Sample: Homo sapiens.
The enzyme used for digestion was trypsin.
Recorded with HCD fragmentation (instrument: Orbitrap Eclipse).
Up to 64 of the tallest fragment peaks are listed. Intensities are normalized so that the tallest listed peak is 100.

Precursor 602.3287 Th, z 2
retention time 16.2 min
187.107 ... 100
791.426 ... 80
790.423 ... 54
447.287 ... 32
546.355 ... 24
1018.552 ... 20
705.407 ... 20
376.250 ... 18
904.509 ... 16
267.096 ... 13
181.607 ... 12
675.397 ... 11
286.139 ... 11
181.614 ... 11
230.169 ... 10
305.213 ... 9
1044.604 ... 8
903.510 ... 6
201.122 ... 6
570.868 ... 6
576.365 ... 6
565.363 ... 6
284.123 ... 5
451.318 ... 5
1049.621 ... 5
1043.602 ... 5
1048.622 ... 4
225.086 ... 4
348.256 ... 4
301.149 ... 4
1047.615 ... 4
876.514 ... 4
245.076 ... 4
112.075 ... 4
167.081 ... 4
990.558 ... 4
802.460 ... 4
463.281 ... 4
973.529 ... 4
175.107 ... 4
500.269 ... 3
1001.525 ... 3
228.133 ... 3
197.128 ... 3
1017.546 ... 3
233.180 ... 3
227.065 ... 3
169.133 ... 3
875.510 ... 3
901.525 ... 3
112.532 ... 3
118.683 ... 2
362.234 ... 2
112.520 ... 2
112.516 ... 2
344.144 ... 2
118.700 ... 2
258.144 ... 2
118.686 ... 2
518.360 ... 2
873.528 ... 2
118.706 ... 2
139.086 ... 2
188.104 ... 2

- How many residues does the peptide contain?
  Residues: 9.

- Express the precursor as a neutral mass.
  1202.643 Da. Working: subtract the proton mass 1.00728 from the m/z, then multiply by 2.

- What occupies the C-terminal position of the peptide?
  It is alanine (A).

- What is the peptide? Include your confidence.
  [+304.2071]-AAVEDINPA 99%

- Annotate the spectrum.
  m/z 187.11: y2
m/z 227.07: int ED-H2O
m/z 228.13: int IN
m/z 245.08: int ED
m/z 284.12: y3-NH3
m/z 301.15: y3
m/z 305.21: whole tag
m/z 344.14: int VED
m/z 348.26: a1
m/z 376.25: b1
m/z 447.29: b2
m/z 518.36: a3
m/z 546.36: b3
m/z 675.40: b4
m/z 790.42: b5
m/z 875.51: a6
m/z 903.51: b6
m/z 1017.55: b7

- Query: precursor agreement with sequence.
  The calculated m/z equals 602.3307; accordingly, the error equals -3.2 ppm.